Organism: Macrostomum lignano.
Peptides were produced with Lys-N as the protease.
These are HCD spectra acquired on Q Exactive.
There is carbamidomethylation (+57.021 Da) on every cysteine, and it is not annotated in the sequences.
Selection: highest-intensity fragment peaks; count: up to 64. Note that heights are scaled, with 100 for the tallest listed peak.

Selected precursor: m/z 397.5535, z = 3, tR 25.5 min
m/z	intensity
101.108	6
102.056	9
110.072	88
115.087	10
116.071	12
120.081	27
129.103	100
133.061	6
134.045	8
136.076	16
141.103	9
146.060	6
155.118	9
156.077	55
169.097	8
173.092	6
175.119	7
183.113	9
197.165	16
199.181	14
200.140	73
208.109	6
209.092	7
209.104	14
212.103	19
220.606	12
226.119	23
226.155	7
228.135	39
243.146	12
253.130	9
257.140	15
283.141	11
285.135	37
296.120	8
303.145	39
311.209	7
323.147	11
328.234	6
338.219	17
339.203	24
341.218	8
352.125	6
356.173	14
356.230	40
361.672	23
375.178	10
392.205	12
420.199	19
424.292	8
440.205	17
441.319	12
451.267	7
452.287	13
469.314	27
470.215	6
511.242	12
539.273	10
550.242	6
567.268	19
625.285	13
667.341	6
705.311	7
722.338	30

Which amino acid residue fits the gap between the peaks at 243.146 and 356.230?
Gap 113.084: leucine or isoleucine (L/I), residue mass 113.084.

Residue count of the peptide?
10 residues.

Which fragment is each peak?
y1 156.08
y2 303.15
y3 440.21
y3++ 220.61
y4 511.24
y5 625.29
y6 722.34
y6++ 361.67
b2 243.15
b3 356.23
b4 469.31
y2-H2O 285.14
y6-NH3 705.31
b2-NH3 226.12
b3-H2O 338.22
b3-NH3 339.20
b4-NH3 452.29
b4-H2O++ 226.16
a1 101.11
a3 328.23
a4 441.32
int. NI-CO 200.14
int. AH 209.10
int. PN 212.10
int. NI 228.14
int. PNA 283.14
int. NAH 323.15
int. NII 341.22
int. AHF 356.17
int. PNAH 420.20
int. NAHF 470.22
int. PNAHF 567.27
imm H 110.07
imm F 120.08

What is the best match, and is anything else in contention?
KNIIPNAHFH, probability 99%

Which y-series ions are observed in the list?
y1, y2, y3, y4, y5 and y6.